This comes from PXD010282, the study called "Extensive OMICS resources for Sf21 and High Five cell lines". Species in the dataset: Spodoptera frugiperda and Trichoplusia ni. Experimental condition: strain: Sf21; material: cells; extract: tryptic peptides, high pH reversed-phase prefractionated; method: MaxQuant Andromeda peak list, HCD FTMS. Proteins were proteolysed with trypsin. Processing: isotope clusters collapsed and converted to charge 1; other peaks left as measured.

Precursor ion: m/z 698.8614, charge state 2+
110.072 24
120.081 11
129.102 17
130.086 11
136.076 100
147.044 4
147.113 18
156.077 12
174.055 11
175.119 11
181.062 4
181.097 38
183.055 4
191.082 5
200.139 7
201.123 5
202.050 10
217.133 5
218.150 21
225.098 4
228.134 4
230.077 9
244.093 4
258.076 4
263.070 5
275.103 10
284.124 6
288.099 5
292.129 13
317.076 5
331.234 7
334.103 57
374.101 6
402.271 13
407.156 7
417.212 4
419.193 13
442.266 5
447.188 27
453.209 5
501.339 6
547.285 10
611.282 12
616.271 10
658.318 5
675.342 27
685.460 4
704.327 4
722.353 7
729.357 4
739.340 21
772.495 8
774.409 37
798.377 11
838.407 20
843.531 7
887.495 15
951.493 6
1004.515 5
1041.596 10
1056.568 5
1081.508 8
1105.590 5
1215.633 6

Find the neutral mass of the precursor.
Neutral mass: 1395.708 Da; formula: (m/z − 1.00728) × 2.

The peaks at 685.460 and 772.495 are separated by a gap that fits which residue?
Here the gap is 87.035, a match for serine (S) with its residue mass of 87.032.

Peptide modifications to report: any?
Reportable modification: yes; oxidation on M4.

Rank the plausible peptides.
- YQDM[Oxidation]ASALVAIAK: 0.99

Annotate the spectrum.
m/z 136.08: immonium Y
m/z 218.15: y2
m/z 147.11: y1
m/z 129.10: y1-H2O
m/z 292.13: b2
m/z 402.27: y4
m/z 130.09: y1-NH3
m/z 1041.60: y11-CH4SO
m/z 275.10: b2-NH3
m/z 772.50: y8
m/z 407.16: b3
m/z 331.23: y3
m/z 843.53: y9
m/z 200.14: y2-H2O
m/z 501.34: y5
m/z 1215.63: y12-H2O
m/z 201.12: y2-NH3
m/z 1105.59: y11
m/z 685.46: y7

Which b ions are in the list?
b2 and b3.

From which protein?
SFRICE_013677 (SFRICE_013677, A0A2H1VIQ0, Spodoptera frugiperda), residues 174 to 186 (not unique: other genes encoding it, 1).